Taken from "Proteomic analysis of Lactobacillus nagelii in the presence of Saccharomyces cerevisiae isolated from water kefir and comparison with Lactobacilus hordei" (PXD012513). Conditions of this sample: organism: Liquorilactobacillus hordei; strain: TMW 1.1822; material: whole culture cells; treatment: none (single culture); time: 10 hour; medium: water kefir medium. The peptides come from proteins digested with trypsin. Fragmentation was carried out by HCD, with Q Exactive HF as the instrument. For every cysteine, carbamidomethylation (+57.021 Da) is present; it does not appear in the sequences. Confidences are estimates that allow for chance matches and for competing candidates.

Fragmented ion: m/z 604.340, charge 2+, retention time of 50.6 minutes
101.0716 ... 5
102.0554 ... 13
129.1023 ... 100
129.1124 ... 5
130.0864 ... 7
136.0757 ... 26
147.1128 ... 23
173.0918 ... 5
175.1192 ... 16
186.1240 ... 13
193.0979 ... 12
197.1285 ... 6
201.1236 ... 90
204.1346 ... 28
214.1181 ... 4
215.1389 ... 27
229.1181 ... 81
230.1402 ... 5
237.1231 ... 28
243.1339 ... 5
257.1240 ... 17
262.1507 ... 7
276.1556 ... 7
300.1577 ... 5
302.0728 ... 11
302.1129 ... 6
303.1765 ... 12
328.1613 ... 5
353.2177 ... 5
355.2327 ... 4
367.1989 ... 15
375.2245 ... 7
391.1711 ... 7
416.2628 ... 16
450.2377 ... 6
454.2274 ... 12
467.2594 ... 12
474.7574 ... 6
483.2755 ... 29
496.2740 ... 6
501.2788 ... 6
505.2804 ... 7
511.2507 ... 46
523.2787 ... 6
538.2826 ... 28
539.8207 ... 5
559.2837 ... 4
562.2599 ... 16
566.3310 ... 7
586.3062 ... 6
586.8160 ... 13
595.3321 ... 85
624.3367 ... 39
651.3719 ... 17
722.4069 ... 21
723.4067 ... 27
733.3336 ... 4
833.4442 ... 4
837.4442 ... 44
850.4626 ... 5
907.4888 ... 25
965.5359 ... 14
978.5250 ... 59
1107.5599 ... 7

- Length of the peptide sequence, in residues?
  The peptide has 11 residues.

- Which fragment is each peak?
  {"147.1128": "y1 +K", "204.1346": "y2 +G", "367.1989": "y3 +Y", "454.2274": "y4 +S", "511.2507": "y5 +G", "624.3367": "y6 +I", "723.4067": "y7 +V", "837.4442": "y8 +N", "965.5359": "y9 +K", "483.2755": "y9++", "539.8207": "y10++ +L", "243.1339": "b2 +EL", "129.1023": "y1-H2O", "130.0864": "y1-NH3", "186.1240": "y2-H2O", "474.7574": "y9-NH3++", "353.2177": "b3-H2O", "467.2594": "b4-H2O", "566.3310": "b5-H2O", "102.0554": "a1", "215.1389": "a2", "595.3321": "precursor-H2O++", "136.0757": "immonium Y"}

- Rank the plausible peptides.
  ELKNVIGSYGK, probability 0.90
Probably co-isolated: VEAGQAIYVEK (2+), giving b2 229.1181, y2 276.1556, b3 300.1577, y3 375.2245, y5 651.3719, y6 722.4069, y7 850.4626, y8 907.4888, y9 978.5250